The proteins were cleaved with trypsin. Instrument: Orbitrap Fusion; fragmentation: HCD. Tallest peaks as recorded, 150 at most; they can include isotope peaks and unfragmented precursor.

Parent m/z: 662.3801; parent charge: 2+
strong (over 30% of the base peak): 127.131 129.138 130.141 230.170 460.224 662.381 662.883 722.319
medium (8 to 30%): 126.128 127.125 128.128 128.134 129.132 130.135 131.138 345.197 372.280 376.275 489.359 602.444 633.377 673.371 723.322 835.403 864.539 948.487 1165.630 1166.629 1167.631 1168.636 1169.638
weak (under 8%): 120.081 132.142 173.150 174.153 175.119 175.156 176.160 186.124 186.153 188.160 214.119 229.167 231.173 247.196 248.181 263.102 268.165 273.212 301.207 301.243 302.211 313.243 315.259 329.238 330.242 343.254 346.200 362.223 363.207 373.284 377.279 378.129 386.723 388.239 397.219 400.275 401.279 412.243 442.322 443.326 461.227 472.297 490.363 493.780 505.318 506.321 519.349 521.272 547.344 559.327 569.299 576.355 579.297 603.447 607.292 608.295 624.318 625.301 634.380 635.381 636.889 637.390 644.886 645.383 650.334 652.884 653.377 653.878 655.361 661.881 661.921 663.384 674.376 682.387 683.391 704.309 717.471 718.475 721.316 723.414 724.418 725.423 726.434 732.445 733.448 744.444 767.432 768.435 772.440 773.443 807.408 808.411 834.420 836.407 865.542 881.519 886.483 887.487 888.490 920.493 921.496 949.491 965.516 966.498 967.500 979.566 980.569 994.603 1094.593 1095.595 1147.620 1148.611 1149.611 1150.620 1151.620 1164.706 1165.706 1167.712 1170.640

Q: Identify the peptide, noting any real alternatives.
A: (+229.16)-DDFDILK(+229.16)
Match probability: 99%

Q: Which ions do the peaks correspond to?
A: 120.081 -> imm(F), 126.128 -> tag reporter, 127.125 -> tag reporter, 127.131 -> tag reporter, 128.128 -> tag reporter, 128.134 -> tag reporter, 129.132 -> tag reporter, 129.138 -> tag reporter, 130.135 -> tag reporter, 130.141 -> tag reporter, 131.138 -> tag reporter, 132.142 -> tag reporter isotope, 230.170 -> cleaved tag, 231.173 -> cleaved tag isotope, 263.102 -> internal DF, 345.197 -> b1, 346.200 -> b1 isotope, 376.275 -> y1, 377.279 -> y1 isotope, 378.129 -> internal DFD, 460.224 -> b2, 461.227 -> b2 isotope, 489.359 -> y2, 490.363 -> y2 isotope, 579.297 -> a3, 602.444 -> y3, 603.447 -> y3 isotope, 607.292 -> b3, 608.295 -> b3 isotope, 653.377 -> precursor-H2O++, 653.878 -> precursor-H2O++ isotope, 662.381 -> precursor++, 662.883 -> precursor++ isotope, 663.384 -> precursor++ 2nd isotope, 704.309 -> b4-H2O, 717.471 -> y4, 718.475 -> y4 isotope, 722.319 -> b4, 723.322 -> b4 isotope, 807.408 -> a5, 808.411 -> a5 isotope, 835.403 -> b5, 836.407 -> b5 isotope, 864.539 -> y5, 865.542 -> y5 isotope, 920.493 -> a6, 921.496 -> a6 isotope, 948.487 -> b6, 949.491 -> b6 isotope, 979.566 -> y6, 980.569 -> y6 isotope

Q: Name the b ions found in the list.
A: b1, b2, b3, b4, b5 and b6.

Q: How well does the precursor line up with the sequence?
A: Taking 662.3817 as the calculated m/z, the error equals -2.4 ppm.

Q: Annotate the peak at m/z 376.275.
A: At m/z 376.275 the ion is y1, which denotes the last residue (K), charge 1+.

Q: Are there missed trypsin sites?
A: Zero missed sites.